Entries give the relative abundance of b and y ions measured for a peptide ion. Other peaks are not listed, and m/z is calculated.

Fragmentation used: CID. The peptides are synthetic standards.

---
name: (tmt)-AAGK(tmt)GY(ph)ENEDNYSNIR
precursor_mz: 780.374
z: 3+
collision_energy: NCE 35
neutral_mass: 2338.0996
moz: [288.203, 301.207, 372.244, 393.766, 402.246, 422.276, 429.266, 489.278, 505.731, 543.791, 608.312, 652.341, 665.334, 729.855, 766.384, 786.524, 787.369, 844.390, 881.411, 925.922, 955.928, 969.438, 984.439, 1010.454, 1019.957, 1026.459, 1083.001, 1086.575, 1124.497, 1215.618, 1253.539, 1553.590]
intensity: [4, 15, 12, 14, 5, 8, 5, 22, 1, 10, 28, 16, 23, 35, 87, 2, 100, 23, 27, 27, 11, 7, 31, 17, 46, 48, 67, 2, 20, 1, 4, 4]
assignment: ["y2", "b1", "b2", "b4++", "y3", "b5++", "b3", "y4", "y8++", "b6++", "b7++", "y5", "b8++", "b9++", "y6", "b4", "b10++", "b11++", "y7", "b12++", "y13++", "b13++", "y14++", "y8", "y15++", "b14++", "b15++", "b6", "y9", "b7", "y10", "y12"]

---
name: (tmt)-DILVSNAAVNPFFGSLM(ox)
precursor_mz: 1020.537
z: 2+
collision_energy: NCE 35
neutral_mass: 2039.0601
moz: [345.197, 423.191, 458.281, 570.259, 571.365, 670.434, 717.328, 757.466, 814.380, 871.509, 928.423, 942.546, 1098.529, 1112.651, 1169.566, 1226.694, 1283.609, 1370.641, 1469.709, 1470.815, 1582.793, 1617.884, 1761.937]
intensity: [1, 2, 3, 5, 6, 15, 1, 3, 35, 4, 79, 16, 9, 100, 3, 42, 2, 12, 2, 6, 1, 6, 1]
assignment: ["b1", "y4", "b2", "y5", "b3", "b4", "y6", "b5", "y7", "b6", "y8", "b7", "y10", "b9", "y11", "b10", "y12", "y13", "y14", "b12", "y15", "b13", "b15"]

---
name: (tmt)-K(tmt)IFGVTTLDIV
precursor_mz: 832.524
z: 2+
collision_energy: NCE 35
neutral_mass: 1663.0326
moz: [502.339, 552.863, 587.428, 603.387, 659.929, 661.377, 700.512, 717.442, 760.445, 773.984, 847.581, 1003.670]
intensity: [2, 3, 2, 9, 9, 1, 2, 100, 6, 45, 1, 2]
assignment: ["b5++", "b6++", "b1", "b7++", "b8++", "y6", "b2", "b9++", "y7", "b10++", "b3", "b5"]